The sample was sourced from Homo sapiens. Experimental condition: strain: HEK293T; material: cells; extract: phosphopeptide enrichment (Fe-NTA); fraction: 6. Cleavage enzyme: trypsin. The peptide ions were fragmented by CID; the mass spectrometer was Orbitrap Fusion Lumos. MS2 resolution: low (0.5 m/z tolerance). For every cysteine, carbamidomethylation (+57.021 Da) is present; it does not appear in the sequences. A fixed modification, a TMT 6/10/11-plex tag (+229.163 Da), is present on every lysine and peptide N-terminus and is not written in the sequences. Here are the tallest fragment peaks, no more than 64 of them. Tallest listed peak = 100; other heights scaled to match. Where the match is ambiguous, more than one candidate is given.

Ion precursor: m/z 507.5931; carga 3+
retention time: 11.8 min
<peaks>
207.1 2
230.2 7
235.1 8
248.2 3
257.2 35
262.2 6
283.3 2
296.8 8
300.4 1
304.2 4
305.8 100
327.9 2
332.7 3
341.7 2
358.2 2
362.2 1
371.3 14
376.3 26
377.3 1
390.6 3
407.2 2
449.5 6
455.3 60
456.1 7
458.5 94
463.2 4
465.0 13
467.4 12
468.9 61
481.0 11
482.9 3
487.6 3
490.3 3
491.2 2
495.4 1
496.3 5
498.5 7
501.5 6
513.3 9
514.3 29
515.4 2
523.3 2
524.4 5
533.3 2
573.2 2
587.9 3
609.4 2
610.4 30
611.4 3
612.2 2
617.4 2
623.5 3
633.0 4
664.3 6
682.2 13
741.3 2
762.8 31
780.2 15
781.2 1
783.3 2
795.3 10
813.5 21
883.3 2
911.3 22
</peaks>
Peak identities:
376.3  y1+
513.3  y2+
257.2  y2++
610.4  y3+
305.8  y3++
371.3  y4++
455.3  y6++
780.2  b5+
390.6  b5++
911.3  b6+
514.3  b3-H3PO4+
813.5  b6-H3PO4+
524.4  b8-H3PO4++
377.3  y1+ isotope
515.4  b3-H3PO4+ isotope
781.2  b5+ isotope
Best hit: QSS[+79.9663]PAMPHK (likely, 65%); QS[+79.9663]SPAMPHK (long shot, 35%)
Protein match: TRAF2 and NCK-interacting protein kinase (TNIK, Q9UKE5)
Location: 546-554
Observed mass: 1519.757 Da